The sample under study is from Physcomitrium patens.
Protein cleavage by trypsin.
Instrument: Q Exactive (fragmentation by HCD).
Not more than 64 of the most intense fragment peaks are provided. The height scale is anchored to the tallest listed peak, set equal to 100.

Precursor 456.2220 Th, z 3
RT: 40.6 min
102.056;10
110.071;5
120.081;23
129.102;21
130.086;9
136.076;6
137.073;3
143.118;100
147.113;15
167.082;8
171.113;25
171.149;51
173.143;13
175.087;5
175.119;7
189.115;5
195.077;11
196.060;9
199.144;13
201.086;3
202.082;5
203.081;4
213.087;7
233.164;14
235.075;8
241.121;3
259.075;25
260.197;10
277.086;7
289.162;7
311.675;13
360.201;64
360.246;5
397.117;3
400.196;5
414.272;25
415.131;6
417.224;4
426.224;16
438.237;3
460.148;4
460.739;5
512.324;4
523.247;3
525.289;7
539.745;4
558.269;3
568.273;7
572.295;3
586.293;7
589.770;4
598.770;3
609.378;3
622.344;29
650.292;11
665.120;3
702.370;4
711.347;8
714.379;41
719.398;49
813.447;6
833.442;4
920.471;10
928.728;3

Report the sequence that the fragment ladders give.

The neutral mass is 1365.644 Da for the 3+ precursor at m/z 456.2220.

y ladder, starting at 19.018 for water plus a proton, read from the C-terminus:
y1 175.119: +156.101 = R
y2 289.162: +114.043 = N
y3 426.224: +137.062 = H
y4 525.289: +99.065 = V
y5 622.344: +97.055 = P
y6 719.398: +97.054 = P
y7 833.442: +114.044 = N
y8 920.471: +87.029 = S
The whole peptide (MH+) lies 446.18 above the last y ion, matching a gap that this step does not resolve

So far the sequence reads (446.18 Da)SNPPVHNR, with masses in place of the unread parts.

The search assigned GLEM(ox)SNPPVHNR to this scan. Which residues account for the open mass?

GLEM(ox) accounts for the 446.18 gap (calc. 446.184).
Calculated mass 1365.646 Da; observed 1365.644 Da.

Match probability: 99%
Peak assignments:
102.056 immonium E
110.071 immonium H
143.118 a2
171.113 b2
175.119 y1
202.082 int. SN
235.075 int. M(ox)S
259.075 int. EM(ox)-H2O
277.086 int. EM(ox)
289.162 y2
311.675 y5^2
360.201 y6^2
417.224 y7^2
426.224 y3
460.739 y8^2
525.289 y4
589.770 y10-H2O^2
622.344 y5
702.370 y6-NH3
719.398 y6
833.442 y7
920.471 y8